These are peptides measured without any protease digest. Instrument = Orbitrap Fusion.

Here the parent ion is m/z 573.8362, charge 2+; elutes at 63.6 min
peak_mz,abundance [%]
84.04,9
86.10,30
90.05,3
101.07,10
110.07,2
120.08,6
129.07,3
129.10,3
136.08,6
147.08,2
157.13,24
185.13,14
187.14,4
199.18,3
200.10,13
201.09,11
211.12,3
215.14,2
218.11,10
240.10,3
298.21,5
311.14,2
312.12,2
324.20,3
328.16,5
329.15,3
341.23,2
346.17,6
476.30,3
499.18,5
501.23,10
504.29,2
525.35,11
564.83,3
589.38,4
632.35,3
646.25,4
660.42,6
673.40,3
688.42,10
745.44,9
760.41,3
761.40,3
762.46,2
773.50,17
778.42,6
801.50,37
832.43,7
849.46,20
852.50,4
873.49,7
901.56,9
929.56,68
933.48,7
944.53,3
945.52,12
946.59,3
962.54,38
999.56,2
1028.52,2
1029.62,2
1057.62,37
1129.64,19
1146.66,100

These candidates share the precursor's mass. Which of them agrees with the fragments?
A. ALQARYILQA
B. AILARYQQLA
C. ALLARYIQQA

ALLARYIQQA, choice C. The number of matched b and y ions is 6 for A, 10 for B and 13 for C.

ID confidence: secure
Ion assignments: imm Q-NH3 at 84.04, imm L/I at 86.10, y1 at 90.05, imm Q at 101.07, imm Y at 136.08, a2 at 157.13, b2 at 185.13, y2-H2O at 200.10, y2-NH3 at 201.09, y2 at 218.11, b3 at 298.21, y3-H2O at 328.16, y3-NH3 at 329.15, internal LAR at 341.23, y3 at 346.17, internal LARY at 504.29, b5 at 525.35, precursor-H2O++ at 564.83, a6 at 660.42, b6 at 688.42, y6-NH3 at 761.40, a7 at 773.50, y6 at 778.42, b7 at 801.50, y7-NH3 at 832.43, y7 at 849.46, a8 at 901.56, b8 at 929.56, y8-NH3 at 945.52, y8 at 962.54, a9 at 1029.62, b9 at 1057.62, precursor at 1146.66